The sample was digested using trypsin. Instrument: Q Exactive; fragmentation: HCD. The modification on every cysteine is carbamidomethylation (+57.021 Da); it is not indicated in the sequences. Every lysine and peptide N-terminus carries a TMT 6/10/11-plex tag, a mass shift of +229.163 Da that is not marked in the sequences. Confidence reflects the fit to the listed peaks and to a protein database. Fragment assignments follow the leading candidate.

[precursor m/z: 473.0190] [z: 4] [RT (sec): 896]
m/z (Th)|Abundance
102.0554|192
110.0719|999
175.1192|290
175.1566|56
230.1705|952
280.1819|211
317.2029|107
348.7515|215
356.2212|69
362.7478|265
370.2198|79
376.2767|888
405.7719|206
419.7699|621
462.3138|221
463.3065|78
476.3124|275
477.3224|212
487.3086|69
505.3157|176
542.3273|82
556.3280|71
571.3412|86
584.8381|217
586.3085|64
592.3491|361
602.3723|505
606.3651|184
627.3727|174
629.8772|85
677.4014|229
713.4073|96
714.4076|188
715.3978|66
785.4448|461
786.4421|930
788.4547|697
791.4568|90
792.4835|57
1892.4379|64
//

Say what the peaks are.
376.2767: y1 +K, 505.3157: y2 +E, 592.3491: y3 +S, 362.7478: b2++ +KH, 419.7699: b3++ +N, 280.1819: b3+++, 476.3124: b4++ +L, 556.3280: b5++ +C, 584.8381: b6++ +G, 487.3086: y2-H2O, 102.0554: Imm-E, 110.0719: Imm-H, 230.1705: intact tag

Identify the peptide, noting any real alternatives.
KHNLCGESEK 99%

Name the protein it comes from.
Glutathione S-transferase Mu 2 (GSTM2, P28161), residues 83 to 92.